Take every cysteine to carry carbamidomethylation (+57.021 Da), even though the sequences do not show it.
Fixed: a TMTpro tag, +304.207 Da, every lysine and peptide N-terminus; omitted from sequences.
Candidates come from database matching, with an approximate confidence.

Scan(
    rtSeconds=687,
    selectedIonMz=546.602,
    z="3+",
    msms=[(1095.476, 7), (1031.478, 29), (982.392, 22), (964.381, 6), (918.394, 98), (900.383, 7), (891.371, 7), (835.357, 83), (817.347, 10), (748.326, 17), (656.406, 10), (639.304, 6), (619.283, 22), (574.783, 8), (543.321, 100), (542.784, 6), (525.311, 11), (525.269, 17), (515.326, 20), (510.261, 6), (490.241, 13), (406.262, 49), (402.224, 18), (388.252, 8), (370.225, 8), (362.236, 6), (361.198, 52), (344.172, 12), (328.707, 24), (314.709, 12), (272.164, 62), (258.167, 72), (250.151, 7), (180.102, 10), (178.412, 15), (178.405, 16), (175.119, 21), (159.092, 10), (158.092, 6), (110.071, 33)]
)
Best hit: THLM[Oxidation]SEEEWR (confident, 99%)
Chemical formula: C64[13C]7H109N17[15N]2O23S
Theoretical neutral mass: 1636.7840 Da
Explained intensity: 82%
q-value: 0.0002
Protein match: Cyclin-dependent kinases regulatory subunit 2 (CKS2, P33552)
Taxon: Homo sapiens
Precursor neutral mass: 1636.784 Da
Residues the ladder does not order: none
Annotation:
  110.07 immonium H
  158.09 y1-NH3
  159.09 immonium W
  175.12 y1
  272.16 b2²⁺
  328.71 b3²⁺
  344.17 y2-NH3
  361.20 y2
  402.22 b4²⁺
  406.26 b1
  490.24 y3
  510.26 b6²⁺
  515.33 a2
  525.27 prec-CH4SO³⁺
  525.31 b2-H2O
  543.32 b2
  574.78 b7²⁺
  619.28 y4
  639.30 b8²⁺
  656.41 b3
  748.33 y5
  817.35 y6-H2O
  835.36 y6
  918.39 y7-CH4SO
  964.38 y7-H2O
  982.39 y7
  1031.48 y8-CH4SO
  1095.48 y8

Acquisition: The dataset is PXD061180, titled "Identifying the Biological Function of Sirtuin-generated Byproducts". Origin (species): Homo sapiens. Sample details: strain: HCT116; material: cell lysate; extract: soluble fraction after 48-58 °C heat gradient; multiplexed treatments: water control, O-acetyl-ADP-ribose, ADP-ribose, nicotinamide, NAD, AMP (1 mM each). Proteins were proteolysed with trypsin. Fragmentation: HCD; instrument: Orbitrap Fusion Lumos.